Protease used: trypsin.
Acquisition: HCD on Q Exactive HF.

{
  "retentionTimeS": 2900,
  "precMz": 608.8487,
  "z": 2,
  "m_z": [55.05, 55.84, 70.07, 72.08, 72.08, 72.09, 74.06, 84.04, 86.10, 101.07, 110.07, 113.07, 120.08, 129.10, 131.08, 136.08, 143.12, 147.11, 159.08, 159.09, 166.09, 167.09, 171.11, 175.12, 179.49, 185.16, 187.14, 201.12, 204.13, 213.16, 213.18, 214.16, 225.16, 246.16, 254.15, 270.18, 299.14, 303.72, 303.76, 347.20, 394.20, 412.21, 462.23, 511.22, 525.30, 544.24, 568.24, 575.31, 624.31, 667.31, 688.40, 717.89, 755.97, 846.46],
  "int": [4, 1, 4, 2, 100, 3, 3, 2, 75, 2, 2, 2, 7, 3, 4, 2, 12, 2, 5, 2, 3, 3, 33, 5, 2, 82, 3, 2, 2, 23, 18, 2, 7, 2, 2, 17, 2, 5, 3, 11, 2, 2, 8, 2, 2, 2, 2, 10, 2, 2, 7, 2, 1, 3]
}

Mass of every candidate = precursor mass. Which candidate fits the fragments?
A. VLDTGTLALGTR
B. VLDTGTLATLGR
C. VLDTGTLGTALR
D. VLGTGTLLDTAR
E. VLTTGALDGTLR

Candidate D, VLGTGTLLDTAR. Ion matches (b and y): 2 for A, 2 for B, 2 for C, 9 for D and 2 for E.

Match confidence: near certain
Fragment ions:
72.08  imm V
74.06  imm T
86.10  imm L/I
131.08  internal GT-CO
143.12  internal LG-CO
159.08  internal GT
171.11  internal LG
175.12  y1
185.16  a2
213.16  b2
246.16  y2
270.18  b3
347.20  y3
462.23  y4
575.31  y5
688.40  y6
846.46  y8